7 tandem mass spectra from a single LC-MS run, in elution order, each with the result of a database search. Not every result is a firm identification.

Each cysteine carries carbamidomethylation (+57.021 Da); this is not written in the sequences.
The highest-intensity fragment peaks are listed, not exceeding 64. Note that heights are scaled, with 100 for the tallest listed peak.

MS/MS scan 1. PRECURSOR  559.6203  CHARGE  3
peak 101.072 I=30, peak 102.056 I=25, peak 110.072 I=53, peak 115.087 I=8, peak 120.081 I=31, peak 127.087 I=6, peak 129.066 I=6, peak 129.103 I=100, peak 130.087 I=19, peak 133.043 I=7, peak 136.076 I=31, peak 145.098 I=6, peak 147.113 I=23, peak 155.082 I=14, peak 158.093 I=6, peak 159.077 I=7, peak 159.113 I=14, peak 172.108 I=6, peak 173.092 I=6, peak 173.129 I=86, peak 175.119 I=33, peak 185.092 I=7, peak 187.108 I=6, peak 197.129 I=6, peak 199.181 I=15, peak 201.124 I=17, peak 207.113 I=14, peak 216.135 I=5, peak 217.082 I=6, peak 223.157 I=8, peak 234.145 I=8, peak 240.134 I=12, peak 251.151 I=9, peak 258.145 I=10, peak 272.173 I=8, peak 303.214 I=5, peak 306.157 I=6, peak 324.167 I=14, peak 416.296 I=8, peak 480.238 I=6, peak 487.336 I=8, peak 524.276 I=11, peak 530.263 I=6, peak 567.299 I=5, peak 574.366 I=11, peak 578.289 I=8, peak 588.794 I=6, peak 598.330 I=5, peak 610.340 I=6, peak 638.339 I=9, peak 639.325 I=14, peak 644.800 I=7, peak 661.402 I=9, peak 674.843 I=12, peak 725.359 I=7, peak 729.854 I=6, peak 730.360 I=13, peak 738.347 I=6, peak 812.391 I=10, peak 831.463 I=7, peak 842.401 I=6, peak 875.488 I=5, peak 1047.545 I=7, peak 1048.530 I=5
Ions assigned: 147.113 is y1 +K | 831.463 is y7 | 1047.545 is y9 +SE | 524.276 is y9^2+ | 588.794 is y10^2+ +E | 639.325 is y11^2+ +T | 674.843 is y12^2+ +A | 201.124 is b2 +SL | 129.103 is y1-H2O | 130.087 is y1-NH3 | 258.145 is y2-H2O | 729.854 is y13-H2O^2+ | 730.360 is y13-NH3^2+ | 173.129 is a2 | 101.072 is immonium Q | 102.056 is immonium E
Peptide: SLQATESELRASQEK (99%)
Elemental formula: C68H117N21O28
Protein: Rootletin (CROCC, Q5TZA2)

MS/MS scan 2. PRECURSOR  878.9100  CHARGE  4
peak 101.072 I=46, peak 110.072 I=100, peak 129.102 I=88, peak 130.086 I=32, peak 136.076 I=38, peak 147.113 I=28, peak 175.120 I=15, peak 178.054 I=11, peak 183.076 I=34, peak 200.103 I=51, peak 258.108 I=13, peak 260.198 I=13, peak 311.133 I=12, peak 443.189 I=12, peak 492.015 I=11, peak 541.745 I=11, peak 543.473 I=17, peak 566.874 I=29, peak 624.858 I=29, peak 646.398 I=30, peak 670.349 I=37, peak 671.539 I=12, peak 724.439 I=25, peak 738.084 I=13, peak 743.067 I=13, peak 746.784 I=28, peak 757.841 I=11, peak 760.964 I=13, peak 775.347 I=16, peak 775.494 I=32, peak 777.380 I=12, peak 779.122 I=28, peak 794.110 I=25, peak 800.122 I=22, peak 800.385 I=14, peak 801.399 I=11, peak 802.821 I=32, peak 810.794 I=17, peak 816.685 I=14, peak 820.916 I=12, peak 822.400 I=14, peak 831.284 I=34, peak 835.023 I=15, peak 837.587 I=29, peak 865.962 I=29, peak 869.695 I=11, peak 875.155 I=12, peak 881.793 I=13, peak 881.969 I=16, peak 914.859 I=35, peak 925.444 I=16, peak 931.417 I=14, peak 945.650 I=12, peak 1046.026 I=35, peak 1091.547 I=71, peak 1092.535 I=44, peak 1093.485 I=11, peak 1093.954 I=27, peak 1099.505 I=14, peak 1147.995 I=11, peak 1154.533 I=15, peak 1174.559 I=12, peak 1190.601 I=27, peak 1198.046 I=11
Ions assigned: 147.113 is y1 +K | 260.198 is y2 +L | 777.380 is y6 | 1091.547 is y9 +SVQ | 1190.601 is y10 +V | 925.444 is y15^2+ | 775.347 is y20^3+ | 1198.046 is y21^2+ +A | 200.103 is b2 +AQ | 443.189 is b4 +QD | 670.349 is b6 +KV | 801.399 is b7 +M | 1093.485 is b20^2+ | 129.102 is y1-H2O | 130.086 is y1-NH3 | 183.076 is b2-NH3 | 311.133 is b3-NH3 | 101.072 is immonium Q | 110.072 is immonium H
Peptide: AQQDKVMETSAQSSGDHQEQHVSVQEMQELK (90%)
Elemental formula: C142H230N44O56S2
Protein: Nucleoprotein TPR (TPR, P12270)

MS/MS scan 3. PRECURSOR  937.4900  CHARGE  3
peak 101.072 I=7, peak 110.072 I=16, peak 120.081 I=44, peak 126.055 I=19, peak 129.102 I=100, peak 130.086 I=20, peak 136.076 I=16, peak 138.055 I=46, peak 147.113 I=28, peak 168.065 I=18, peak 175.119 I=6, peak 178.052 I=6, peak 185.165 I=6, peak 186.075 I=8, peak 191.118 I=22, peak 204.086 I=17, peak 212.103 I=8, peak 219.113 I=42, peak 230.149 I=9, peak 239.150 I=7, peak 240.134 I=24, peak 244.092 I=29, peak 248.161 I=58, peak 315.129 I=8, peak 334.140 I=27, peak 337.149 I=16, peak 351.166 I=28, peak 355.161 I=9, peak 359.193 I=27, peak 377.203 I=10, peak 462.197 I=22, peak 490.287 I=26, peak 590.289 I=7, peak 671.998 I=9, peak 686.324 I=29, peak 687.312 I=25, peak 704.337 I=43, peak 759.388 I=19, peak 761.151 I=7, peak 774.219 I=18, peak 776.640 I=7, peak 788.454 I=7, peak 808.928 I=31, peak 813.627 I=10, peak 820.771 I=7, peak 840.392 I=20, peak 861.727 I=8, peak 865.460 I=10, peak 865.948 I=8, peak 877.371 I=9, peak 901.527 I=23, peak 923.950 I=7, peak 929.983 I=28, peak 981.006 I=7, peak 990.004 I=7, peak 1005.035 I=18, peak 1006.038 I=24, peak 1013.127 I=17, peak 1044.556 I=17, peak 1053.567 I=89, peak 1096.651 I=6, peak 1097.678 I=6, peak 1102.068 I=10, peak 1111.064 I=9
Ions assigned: 147.113 is y1 +K | 248.161 is y2 +T | 377.203 is y3 +E | 490.287 is y4 +I | 1096.651 is y10 | 1005.035 is y18^2+ | 1053.567 is y19^2+ +P | 219.113 is b2 +FA | 334.140 is b3 +D | 462.197 is b4 +Q | 590.289 is b5 +K | 704.337 is b6 +N | 129.102 is y1-H2O | 130.086 is y1-NH3 | 230.149 is y2-H2O | 359.193 is y3-H2O | 1044.556 is y19-H2O^2+ | 686.324 is b6-H2O | 687.312 is b6-NH3 | 191.118 is a2 | 212.103 is int NP | 244.092 is int DQ | 315.129 is int ADQ | 101.072 is immonium Q | 120.081 is immonium F
Peptide: FADQKNPPNQSSNERPPSLLVIETK with an M+1 precursor (90%)
Elemental formula: C122H197N35O41
Protein: U2 snRNP-associated SURP motif-containing protein (U2SURP, O15042)

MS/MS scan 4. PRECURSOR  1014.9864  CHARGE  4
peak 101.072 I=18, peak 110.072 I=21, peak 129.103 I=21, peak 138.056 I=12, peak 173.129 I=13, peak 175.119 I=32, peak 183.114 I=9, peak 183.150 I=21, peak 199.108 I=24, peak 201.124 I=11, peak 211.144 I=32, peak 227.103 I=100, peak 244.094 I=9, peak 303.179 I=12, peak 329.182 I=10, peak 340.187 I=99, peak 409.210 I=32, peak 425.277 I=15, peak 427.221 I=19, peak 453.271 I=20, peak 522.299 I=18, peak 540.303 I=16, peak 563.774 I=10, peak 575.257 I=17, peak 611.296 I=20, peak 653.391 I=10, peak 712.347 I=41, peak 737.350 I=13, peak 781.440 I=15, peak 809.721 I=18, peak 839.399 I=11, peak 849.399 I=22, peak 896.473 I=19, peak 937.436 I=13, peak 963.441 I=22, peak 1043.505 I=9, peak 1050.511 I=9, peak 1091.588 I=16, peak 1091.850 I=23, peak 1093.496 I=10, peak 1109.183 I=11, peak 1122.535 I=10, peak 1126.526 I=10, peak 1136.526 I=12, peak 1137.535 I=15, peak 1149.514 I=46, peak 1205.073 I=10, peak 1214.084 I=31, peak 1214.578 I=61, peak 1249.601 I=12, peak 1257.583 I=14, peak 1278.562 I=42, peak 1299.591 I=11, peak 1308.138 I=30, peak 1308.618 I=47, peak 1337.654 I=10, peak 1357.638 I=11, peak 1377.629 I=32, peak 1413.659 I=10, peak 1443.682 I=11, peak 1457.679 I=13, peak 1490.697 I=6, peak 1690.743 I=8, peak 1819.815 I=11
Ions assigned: 175.119 is y1 +R | 611.296 is y4 +YCI | 712.347 is y5 +T | 849.399 is y6 +H | 963.441 is y7 +N | 1149.514 is y9 +GE | 575.257 is y9^2+ | 1278.562 is y10 +E | 1377.629 is y11 +V | 1490.697 is y12 +I | 1819.815 is y15 +EAE | 1214.084 is y21^2+ | 809.721 is y21^3+ | 1257.583 is y22^2+ +S | 1357.638 is y24^2+ +VT | 211.144 is b2 +IP | 340.187 is b3 +E | 453.271 is b4 +I | 540.303 is b5 +S | 653.391 is b6 +I | 781.440 is b7 +Q | 896.473 is b8 +D | 1043.505 is b9 +M(ox) | 737.350 is y12-NH3^2+ | 1205.073 is y21-H2O^2+ | 1299.591 is y23-NH3^2+ | 522.299 is b5-H2O | 1126.526 is b10-H2O | 183.150 is a2 | 425.277 is a4 | 173.129 is int IS-CO | 183.114 is int IS-H2O | 199.108 is int PE-CO | 201.124 is int IS | 227.103 is int PE | 244.094 is int QD | 329.182 is int SIQ | 427.221 is int PEIS | 101.072 is immonium Q | 110.072 is immonium H | 1214.578 is y21^2+ 13C
Peptide: IPEISIQDM(ox)TAQVTSPSGKTHEAEIVEGENHTYCIR (98%)
Elemental formula: C171H274N48O62S2
Protein: Filamin-A (FLNA, P21333)

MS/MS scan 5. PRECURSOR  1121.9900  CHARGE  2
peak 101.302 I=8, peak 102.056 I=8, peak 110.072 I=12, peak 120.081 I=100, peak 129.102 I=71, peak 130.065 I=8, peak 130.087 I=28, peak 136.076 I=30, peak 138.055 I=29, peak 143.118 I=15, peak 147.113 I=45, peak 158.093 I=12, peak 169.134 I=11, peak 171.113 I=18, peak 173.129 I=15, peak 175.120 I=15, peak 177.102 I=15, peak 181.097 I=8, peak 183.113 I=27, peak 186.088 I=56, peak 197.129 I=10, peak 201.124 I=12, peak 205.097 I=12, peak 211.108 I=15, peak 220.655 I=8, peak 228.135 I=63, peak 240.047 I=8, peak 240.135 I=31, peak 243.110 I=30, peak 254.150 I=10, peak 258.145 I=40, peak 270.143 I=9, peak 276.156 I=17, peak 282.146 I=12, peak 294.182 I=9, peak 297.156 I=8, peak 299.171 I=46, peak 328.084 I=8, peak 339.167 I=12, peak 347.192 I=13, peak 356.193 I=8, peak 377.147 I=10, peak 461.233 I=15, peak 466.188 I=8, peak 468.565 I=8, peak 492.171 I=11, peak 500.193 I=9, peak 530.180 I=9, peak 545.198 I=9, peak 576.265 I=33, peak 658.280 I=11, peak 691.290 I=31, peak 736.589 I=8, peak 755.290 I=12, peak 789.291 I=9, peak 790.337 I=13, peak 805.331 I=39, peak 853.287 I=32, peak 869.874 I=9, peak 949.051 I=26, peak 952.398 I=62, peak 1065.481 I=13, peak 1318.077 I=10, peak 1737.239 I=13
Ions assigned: 147.113 is y1 +K | 276.156 is y2 +E | 347.192 is y3 +A | 461.233 is y4 +N | 576.265 is y5 +D | 691.290 is y6 +D | 805.331 is y7 +N | 952.398 is y8 +F | 1065.481 is y9 +I | 228.135 is b2 +IN | 299.171 is b3 +A | 356.193 is b4 +G | 790.337 is b8 | 129.102 is y1-H2O | 130.087 is y1-NH3 | 258.145 is y2-H2O | 211.108 is b2-NH3 | 282.146 is b3-NH3 | 339.167 is b4-NH3 | 658.280 is b7-NH3 | 158.093 is int NA-CO | 177.102 is int GF-CO | 186.088 is int NA | 205.097 is int GF | 243.110 is int NAG | 377.147 is int FND | 492.171 is int FNDD | 102.056 is immonium E | 120.081 is immonium F
Peptide: INAGFGDDLNCIFNDDNAEK with an M+1 precursor (90%)
Elemental formula: C94H140N26O36S
Protein: DNA-directed RNA polymerase II subunit RPB1 (POLR2A, P24928)

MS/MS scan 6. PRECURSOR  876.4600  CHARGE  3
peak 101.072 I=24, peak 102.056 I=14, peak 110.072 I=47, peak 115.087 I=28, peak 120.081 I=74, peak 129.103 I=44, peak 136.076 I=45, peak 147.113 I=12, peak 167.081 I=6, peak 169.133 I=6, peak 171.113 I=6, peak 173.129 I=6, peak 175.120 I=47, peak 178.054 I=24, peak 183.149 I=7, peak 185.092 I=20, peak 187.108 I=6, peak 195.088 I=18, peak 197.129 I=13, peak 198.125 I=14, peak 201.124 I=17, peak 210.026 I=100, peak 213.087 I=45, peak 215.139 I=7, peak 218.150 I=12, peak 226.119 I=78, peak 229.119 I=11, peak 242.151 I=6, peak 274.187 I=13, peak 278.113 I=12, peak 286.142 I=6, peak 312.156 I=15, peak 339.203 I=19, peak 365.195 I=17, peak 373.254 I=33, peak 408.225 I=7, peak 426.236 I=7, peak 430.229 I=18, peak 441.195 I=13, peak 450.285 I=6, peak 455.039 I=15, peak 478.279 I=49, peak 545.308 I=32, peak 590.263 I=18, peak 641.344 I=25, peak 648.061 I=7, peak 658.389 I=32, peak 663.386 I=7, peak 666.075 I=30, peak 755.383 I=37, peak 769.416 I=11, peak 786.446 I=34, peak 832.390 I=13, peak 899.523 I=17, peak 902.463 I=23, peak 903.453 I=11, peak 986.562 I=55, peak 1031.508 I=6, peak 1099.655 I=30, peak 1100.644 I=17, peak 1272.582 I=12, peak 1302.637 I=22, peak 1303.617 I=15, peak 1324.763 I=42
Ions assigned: 175.120 is y1 +R | 274.187 is y2 +V | 373.254 is y3 +V | 545.308 is y5 +GD | 658.389 is y6 +I | 786.446 is y7 +Q | 899.523 is y8 +L | 986.562 is y9 +S | 1099.655 is y10 +L | 1324.763 is y12 +PQ | 195.088 is b2 +HG | 365.195 is b4 +VA | 478.279 is b5 +I | 641.344 is b6 +Y | 755.383 is b7 +N | 902.463 is b8 +F | 1031.508 is b9 +Q(deam) | 1303.617 is b13 | 769.416 is y7-NH3 | 450.285 is a5 | 171.113 is int VA | 173.129 is int LS-CO | 198.125 is int PQ-CO | 201.124 is int LS | 226.119 is int PQ | 242.151 is int QL | 278.113 is int YN | 286.142 is int IGD | 339.203 is int PQL | 426.236 is int PQLS | 101.072 is immonium Q | 110.072 is immonium H | 120.081 is immonium F | 136.076 is immonium Y
Peptide: HGVAIYNFQ(deam)GSGAPQLSLQIGDVVR (80%); alternatively HGVAIYNFQGSGAPQLSLQIGDVVR with an M+1 precursor (15%)
Protein: Dedicator of cytokinesis protein 2 (DOCK2, Q92608)

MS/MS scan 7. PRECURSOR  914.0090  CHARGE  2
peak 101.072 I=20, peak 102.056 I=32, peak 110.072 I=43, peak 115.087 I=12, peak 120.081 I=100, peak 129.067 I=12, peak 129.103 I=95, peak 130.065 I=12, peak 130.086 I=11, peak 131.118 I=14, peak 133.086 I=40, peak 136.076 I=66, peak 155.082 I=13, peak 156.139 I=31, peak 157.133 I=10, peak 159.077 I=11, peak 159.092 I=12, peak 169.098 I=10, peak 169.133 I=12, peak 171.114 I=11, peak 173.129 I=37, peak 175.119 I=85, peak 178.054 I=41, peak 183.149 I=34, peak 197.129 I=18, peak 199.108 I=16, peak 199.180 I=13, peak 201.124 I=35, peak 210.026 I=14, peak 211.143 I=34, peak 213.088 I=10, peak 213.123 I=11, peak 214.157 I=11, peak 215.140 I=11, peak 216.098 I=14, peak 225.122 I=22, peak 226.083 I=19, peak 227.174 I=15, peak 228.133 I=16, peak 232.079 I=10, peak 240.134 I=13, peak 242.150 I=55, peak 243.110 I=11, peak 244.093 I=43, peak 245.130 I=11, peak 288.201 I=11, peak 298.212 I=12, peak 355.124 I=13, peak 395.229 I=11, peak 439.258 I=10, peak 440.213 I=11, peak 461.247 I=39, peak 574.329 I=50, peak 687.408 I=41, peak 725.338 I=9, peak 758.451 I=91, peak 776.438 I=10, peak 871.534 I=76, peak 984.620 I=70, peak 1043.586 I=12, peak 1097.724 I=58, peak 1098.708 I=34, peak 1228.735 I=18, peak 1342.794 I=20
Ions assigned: 175.119 is y1 +R | 461.247 is y4 +SQA | 574.329 is y5 +L | 687.408 is y6 +L | 758.451 is y7 +A | 871.534 is y8 +L | 984.620 is y9 +L | 1097.724 is y10 +L | 1228.735 is y11 +M | 1342.794 is y12 +N | 242.150 is b2 +IQ | 225.122 is b2-NH3 | 214.157 is a2 | 298.212 is int LLA | 101.072 is immonium Q | 102.056 is immonium E
Peptide: IQNENMLLLALLSQAR (99%)
Elemental formula: C79H139N23O24S
Protein: Retroelement silencing factor 1 (RESF1, Q9HCM1)

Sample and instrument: In terms of species, the sample is from Homo sapiens. Conditions of this sample: material: peripheral blood mononuclear cells; treatment: untreated control; extract: nuclear proteins; method: Q Exactive LC-MS/MS. The protease used was trypsin. Which fragmentation method? HCD.